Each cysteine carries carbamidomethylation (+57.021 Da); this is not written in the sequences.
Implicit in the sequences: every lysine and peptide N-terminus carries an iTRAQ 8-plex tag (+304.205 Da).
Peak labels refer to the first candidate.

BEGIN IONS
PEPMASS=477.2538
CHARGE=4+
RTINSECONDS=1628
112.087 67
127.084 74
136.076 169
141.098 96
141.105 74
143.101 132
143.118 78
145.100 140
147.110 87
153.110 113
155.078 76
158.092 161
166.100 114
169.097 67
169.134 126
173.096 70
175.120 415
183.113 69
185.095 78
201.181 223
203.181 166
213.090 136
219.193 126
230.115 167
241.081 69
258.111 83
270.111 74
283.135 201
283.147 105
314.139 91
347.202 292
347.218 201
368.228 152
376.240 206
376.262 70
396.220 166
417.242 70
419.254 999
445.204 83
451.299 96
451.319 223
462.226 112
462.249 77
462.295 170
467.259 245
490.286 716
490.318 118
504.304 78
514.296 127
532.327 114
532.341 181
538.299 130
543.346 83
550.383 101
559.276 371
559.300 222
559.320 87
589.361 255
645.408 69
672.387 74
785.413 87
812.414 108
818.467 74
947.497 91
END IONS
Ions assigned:
112.087  imm(R-NH3)
158.092  y1-NH3
175.120  y1
347.202  y3
419.254  b1
445.204  y4-NH3
462.226  y4
462.295  a2
490.286  b2
559.276  y5
589.361  b3
672.387  b4-H2O
812.414  y8
818.467  b5
947.497  b6
Interpretation: NAVTQEFGPVPDTAR [almost certain, 99%]
PTMs: only the fixed ones | Chemical formula: C76[13C]7H132N23[15N]O27 | Calculated mass: 1904.9899 Da | Precursor error: -2.0 ppm | Share of listed intensity explained: 40% | Bond coverage: 10 of 14 | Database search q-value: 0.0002

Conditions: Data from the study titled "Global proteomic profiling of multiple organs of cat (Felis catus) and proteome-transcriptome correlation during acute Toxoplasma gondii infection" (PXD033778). The biological material was derived from Felis catus. Recorded for this sample: time: 7 days post-infection. Peptides were generated by digestion with trypsin. Measured on TripleTOF 5600.